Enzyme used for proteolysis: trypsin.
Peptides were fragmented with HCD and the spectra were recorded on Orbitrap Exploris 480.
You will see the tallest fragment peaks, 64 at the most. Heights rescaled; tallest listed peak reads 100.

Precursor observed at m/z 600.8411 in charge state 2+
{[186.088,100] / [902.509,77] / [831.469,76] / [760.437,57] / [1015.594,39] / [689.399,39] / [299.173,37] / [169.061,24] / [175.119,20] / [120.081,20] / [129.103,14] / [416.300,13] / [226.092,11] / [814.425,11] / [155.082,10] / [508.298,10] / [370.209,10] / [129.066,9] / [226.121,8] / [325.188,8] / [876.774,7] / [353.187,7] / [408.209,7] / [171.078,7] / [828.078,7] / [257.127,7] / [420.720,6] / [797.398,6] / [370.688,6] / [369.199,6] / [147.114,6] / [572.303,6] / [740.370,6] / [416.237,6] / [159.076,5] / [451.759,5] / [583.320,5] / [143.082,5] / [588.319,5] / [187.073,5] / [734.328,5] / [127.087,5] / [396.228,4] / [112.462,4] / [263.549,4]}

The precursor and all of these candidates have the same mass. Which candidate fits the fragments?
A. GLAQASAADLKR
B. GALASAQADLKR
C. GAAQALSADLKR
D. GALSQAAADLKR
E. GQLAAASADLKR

Which one? E, GQLAAASADLKR.

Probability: 99%
Peak annotations: AA internal (143.082), AS internal (159.076), b2-NH3 (169.061), y1 (175.119), b2 (186.088), AD internal (187.073), b3 (299.173), b4-NH3 (353.187), b4 (370.209), y8++ (416.237), y3 (416.300), y9++ (451.759), y10++ (508.298), y6 (689.399), y7 (760.437), y8 (831.469), y9 (902.509), y10 (1015.594)